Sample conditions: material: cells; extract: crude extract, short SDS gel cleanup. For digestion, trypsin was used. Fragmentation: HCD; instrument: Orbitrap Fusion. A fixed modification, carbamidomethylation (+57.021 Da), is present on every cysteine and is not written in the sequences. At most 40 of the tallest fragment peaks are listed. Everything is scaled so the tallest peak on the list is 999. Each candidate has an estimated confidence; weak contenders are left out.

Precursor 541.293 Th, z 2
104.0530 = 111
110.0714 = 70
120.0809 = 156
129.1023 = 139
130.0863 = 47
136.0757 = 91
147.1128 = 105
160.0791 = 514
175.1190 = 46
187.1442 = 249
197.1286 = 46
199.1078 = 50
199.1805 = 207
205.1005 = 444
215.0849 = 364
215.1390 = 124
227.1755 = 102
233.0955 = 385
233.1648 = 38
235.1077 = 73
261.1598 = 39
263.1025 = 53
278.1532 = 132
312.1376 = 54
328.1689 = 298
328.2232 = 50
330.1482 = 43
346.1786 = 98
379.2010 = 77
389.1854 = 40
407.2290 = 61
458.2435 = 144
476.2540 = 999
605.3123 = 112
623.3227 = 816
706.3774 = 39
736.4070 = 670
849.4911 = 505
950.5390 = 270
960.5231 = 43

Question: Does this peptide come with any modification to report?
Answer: No modification to report.

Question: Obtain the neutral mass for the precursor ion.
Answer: It comes to 1080.571 Da, via (m/z − 1.00728) × 2.

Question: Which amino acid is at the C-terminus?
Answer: Residue: lysine (K).

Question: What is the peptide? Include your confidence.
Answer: MTIIFPTMK
Confidence in the match: 99%

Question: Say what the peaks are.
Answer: y(4) = 476.2540; y(5) = 623.3227; y(6) = 736.4070; y(7) = 849.4911; a(2) = 205.1005; b(2) = 233.0955; b(2)-H2O = 215.0849; b(3)-H2O = 328.1689; y(8) = 950.5390; int. TI-CO = 187.1442; int. II-CO = 199.1805; imm(F) = 120.0809; y(4)-H2O = 458.2435; y(1)-H2O = 129.1023; y(2) = 278.1532; int. TI = 215.1390; y(5)-H2O = 605.3123; imm(M) = 104.0530; y(1) = 147.1128; int. II = 227.1755; b(3) = 346.1786; y(3) = 379.2010; int. PTM-H2O = 312.1376; int. TII = 328.2232; int. PT = 199.1078; y(1)-NH3 = 130.0863; int. TI-H2O = 197.1286; int. PTM = 330.1482; int. IF = 261.1598; int. IF-CO = 233.1648

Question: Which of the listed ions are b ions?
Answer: b2 and b3.

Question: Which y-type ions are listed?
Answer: y1, y2, y3, y4, y5, y6, y7 and y8.